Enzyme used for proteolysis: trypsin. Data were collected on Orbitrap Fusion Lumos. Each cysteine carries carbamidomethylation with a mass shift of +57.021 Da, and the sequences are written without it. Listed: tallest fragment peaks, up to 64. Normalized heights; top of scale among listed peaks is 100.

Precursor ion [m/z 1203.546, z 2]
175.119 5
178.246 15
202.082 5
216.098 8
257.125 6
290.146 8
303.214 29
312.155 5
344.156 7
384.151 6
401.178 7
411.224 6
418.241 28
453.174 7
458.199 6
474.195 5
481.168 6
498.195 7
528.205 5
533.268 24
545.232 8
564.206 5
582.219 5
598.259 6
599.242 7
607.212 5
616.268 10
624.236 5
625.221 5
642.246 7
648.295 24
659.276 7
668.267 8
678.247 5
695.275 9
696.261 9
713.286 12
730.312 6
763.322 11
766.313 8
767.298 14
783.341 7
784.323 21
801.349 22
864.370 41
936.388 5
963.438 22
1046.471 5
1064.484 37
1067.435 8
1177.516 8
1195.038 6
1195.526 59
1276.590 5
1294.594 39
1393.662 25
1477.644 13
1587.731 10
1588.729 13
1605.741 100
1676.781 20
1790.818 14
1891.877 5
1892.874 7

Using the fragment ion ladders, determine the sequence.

The neutral mass calculated from the precursor m/z 1203.546 and charge 2+ is 2405.077 Da.

y series from the C-terminal end, starting value H2O + H+ (19.018):
y2 303.214: +284.196 = a mass that would fit K + R
y3 418.241: +115.027 = D
y4 533.268: +115.027 = D
y5 648.295: +115.027 = D
y6 763.322: +115.027 = D
y7 864.370: +101.048 = T
y8 963.438: +99.068 = V
y9 1064.484: +101.046 = T
y10 1195.526: +131.042 = M
y11 1294.594: +99.068 = V
y12 1393.662: +99.068 = V
y14 1605.741: +212.079 = a mass that would fit D + P
y15 1676.781: +71.040 = A
y16 1790.818: +114.037 = N
y17 1891.877: +101.059 = T
Difference between MH+ and the last y ion: 514.21 = a gap (residues unknown)

b series from the N-terminal end, starting value H+ (1.007):
b ion 257.125: +256.118 = tentatively Q + Q
b ion 344.156: +87.031 = S
b ion 401.178: +57.022 = G
b ion 616.268: +215.090 = a mass that would fit N + T, or Q + S
b ion 730.312: +114.044 = N
b ion 801.349: +71.037 = A

From b 401.178, y 1891.877 and the neutral mass: 114.04 = N

Partial sequence: [256.118]SGNTNA[212.079]VVMTVTDDDD[284.196].

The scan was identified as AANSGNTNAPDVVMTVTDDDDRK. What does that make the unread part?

256.118 = AAN (calculated 256.117)
212.079 = PD (calculated 212.080)
284.196 = RK (calculated 284.196)
Its calculated mass is 2405.076 Da, and the precursor gives 2405.077.

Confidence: 99%
Interpreted peaks: 1605.741 (y14+), 1195.526 (y10+), 864.370 (y7+), 1294.594 (y11+), 1064.484 (y9+), 303.214 (y2+), 418.241 (y3+), 1393.662 (y12+), 533.268 (y4+), 648.295 (y5+), 801.349 (b9+), 963.438 (y8+), 784.323 (b9-NH3+), 1676.781 (y15+), 1790.818 (y16+), 1588.729 (y14-NH3+), 713.286 (b8-NH3+), 763.322 (y6+), 616.268 (b7+), 1587.731 (y14-H2O+), 1177.516 (y10-H2O+), 216.098 (NT internal), 401.178 (b5+), 599.242 (b7-NH3+), 783.341 (b9-H2O+), 344.156 (b4+), 1892.874 (y17+ isotope), 498.195 (b6-NH3+), 411.224 (PDVV internal), 730.312 (b8+), 1195.038 (parent-NH3++), 384.151 (b5-NH3+), 598.259 (b7-H2O+), 257.125 (b3+), 202.082 (NS internal), 1276.590 (y11-H2O+), 312.155 (PDV internal), 1046.471 (y9-H2O+), 1891.877 (y17+)